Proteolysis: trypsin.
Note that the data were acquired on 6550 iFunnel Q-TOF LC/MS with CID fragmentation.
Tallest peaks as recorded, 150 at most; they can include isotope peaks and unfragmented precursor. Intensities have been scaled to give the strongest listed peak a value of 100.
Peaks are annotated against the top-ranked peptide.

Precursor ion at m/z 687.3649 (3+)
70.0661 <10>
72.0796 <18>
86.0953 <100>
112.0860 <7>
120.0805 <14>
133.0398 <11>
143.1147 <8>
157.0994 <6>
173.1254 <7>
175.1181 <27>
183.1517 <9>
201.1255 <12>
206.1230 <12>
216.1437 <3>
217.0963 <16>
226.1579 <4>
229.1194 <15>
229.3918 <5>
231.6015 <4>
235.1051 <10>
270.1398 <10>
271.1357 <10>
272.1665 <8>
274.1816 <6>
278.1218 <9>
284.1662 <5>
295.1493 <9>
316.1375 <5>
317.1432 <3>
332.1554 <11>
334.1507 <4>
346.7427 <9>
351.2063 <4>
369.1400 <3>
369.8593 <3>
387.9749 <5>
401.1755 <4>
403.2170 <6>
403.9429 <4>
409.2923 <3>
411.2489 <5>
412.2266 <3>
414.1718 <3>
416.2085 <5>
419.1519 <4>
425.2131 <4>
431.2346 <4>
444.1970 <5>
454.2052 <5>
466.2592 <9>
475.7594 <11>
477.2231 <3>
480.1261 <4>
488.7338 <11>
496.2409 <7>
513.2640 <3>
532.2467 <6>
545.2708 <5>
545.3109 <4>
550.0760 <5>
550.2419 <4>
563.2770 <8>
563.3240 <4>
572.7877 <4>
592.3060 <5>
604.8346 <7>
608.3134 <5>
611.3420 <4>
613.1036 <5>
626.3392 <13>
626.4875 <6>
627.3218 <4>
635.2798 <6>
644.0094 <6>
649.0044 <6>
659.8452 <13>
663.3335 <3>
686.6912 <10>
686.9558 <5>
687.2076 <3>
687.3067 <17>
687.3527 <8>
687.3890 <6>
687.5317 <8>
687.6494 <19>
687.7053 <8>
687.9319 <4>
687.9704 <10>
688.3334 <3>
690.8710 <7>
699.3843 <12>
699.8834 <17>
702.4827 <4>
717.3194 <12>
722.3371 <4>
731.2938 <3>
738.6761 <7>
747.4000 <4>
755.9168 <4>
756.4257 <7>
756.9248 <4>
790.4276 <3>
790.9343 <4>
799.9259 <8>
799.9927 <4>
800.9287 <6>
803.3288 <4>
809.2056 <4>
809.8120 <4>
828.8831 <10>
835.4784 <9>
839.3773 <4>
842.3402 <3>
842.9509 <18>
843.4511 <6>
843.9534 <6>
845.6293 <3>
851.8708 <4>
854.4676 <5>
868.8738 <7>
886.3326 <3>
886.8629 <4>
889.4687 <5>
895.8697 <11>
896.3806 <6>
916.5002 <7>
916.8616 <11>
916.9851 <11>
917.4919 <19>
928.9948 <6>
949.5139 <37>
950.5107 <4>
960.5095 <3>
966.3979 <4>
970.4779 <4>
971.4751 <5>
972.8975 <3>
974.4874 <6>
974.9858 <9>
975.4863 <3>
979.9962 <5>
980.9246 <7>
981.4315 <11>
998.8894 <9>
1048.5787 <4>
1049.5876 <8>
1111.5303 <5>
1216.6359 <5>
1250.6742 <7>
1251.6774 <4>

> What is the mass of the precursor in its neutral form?
2059.073 Da, i.e. (m/z − 1.00728) × 3.

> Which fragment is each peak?
175.12 y1 +R | 274.18 y2 +V | 411.25 y3 +H | 206.12 y3^2 | 835.48 y7 | 949.51 y8 +N | 1048.58 y9 +V | 1250.67 y11 +TT | 699.38 y12^2 +F | 755.92 y13^2 +I | 842.95 y15^2 +SS | 916.50 y16^2 +F | 229.12 b2 +ID | 550.24 b5 +FSS | 663.33 b6 +I | 608.31 y5-NH3 | 466.26 y8-H2O^2 | 690.87 y12-NH3^2 | 747.40 y13-NH3^2 | 790.43 y14-H2O^2 | 790.93 y14-NH3^2 | 532.25 b5-H2O | 201.13 a2 | 70.07 imm(P) | 72.08 imm(V) | 86.10 imm(L/I) | 112.09 imm(R-NH3) | 120.08 imm(F) | 699.88 y12^2 13C | 843.45 y15^2 13C | 843.95 y15^2 13C2 | 950.51 y8 13C | 1251.68 y11 13C

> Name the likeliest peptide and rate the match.
1) IDFSSIFTTVNPIVDHVR, 99%